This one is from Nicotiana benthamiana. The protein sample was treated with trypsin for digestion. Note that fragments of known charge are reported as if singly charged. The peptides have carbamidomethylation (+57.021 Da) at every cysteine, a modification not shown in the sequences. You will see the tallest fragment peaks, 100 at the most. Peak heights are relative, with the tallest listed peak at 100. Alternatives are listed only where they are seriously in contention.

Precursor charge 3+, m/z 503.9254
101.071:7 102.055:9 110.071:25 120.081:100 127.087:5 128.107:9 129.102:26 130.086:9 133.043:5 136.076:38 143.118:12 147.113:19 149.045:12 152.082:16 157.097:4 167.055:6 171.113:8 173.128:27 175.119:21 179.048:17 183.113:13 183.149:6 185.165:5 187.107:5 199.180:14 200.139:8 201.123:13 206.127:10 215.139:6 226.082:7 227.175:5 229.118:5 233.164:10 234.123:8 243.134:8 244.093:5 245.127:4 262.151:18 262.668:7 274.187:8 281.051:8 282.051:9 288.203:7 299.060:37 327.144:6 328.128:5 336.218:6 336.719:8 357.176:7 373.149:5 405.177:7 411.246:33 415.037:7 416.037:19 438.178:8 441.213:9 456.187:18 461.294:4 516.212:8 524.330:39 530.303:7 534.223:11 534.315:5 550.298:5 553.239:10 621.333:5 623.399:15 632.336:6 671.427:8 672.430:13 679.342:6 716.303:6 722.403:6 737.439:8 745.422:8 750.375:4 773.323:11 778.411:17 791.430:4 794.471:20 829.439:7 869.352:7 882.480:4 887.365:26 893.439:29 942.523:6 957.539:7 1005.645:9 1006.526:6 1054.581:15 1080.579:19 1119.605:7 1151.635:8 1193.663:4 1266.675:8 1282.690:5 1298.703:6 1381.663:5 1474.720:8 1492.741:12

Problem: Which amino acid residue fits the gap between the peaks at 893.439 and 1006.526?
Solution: The spacing comes out at 113.087. That corresponds to leucine or isoleucine (L/I), residue mass 113.084.

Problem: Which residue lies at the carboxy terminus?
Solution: Residue: lysine (K).

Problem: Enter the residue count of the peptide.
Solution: The peptide is 12 residues long.

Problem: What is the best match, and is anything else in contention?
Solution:
  ENFLLDVEM[Oxidation]QKK: high, 99%

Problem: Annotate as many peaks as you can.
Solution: 147.113 (y1) | 550.298 (y4) | 679.342 (y5) | 778.411 (y6) | 893.439 (y7) | 1006.526 (y8) | 1119.605 (y9) | 1266.675 (y10) | 244.093 (b2) | 129.102 (y1-H2O) | 130.086 (y1-NH3) | 829.439 (y7-CH4SO) | 942.523 (y8-CH4SO) | 226.082 (b2-H2O) | 373.149 (b3-H2O) | 102.055 (a1) | 101.071 (imm Q) | 120.081 (imm F)

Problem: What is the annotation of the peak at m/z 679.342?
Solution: m/z: 679.342 | Ion: y5 | Description: the last 5 residues (EMQKK), charge 1+

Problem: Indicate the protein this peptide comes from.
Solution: Protein CROWDED NUCLEI 4 (LOC107815585, A0A1S4C6D3, Nicotiana tabacum), residues 612 to 623.

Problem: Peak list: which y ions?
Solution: y1, y4, y5, y6, y7, y8, y9 and y10.